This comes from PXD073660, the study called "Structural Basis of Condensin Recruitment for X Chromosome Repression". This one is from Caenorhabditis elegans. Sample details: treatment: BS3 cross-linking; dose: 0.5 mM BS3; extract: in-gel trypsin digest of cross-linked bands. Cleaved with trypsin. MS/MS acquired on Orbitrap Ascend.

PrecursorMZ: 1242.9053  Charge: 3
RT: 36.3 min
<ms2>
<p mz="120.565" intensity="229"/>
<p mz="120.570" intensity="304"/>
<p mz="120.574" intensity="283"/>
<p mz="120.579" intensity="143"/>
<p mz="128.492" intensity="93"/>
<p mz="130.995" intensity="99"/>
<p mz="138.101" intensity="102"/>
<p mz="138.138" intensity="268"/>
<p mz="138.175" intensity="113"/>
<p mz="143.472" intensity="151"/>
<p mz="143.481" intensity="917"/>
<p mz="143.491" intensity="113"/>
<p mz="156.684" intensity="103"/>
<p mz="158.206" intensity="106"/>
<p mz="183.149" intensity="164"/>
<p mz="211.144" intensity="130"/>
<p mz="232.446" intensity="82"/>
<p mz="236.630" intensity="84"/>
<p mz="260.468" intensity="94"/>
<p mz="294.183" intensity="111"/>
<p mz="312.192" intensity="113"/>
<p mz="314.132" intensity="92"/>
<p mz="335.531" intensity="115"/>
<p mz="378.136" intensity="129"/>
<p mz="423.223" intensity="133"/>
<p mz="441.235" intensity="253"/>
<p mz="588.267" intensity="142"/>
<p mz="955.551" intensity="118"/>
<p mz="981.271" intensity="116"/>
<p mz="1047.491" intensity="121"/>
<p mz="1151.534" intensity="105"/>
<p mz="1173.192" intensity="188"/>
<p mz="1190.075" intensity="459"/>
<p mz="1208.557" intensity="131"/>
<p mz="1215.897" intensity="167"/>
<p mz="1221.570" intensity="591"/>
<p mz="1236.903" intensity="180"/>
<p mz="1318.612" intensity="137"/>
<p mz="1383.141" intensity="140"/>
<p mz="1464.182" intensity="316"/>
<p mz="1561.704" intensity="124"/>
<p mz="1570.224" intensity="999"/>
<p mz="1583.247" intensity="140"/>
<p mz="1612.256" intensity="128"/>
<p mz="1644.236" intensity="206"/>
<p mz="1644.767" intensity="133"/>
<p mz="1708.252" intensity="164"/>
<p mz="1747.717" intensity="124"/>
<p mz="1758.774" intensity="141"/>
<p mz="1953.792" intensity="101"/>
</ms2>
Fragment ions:
- 1047.491: y19²⁺
- 1190.075: y21²⁺
- 1318.612: y24²⁺
- 1464.182: y26²⁺
- 1570.224: y28²⁺
- 1708.252: y30²⁺
- 1758.774: y31²⁺
- 211.144: b2
- 312.192: b3
- 441.235: b4
- 588.267: b5
- 1561.704: y28-NH3²⁺
- 294.183: b3-H2O
- 423.223: b4-H2O
- 183.149: a2
- 1221.570: prec-CH4SO³⁺
- 1236.903: prec-H2O³⁺
Candidate peptides:
* [Delta:H(2)C(2)]-ALTEM[Oxidation]PDYQAADERPNNQPTTSTYGTANTENRK (0.40)
Neutral mass: 3725.694 Da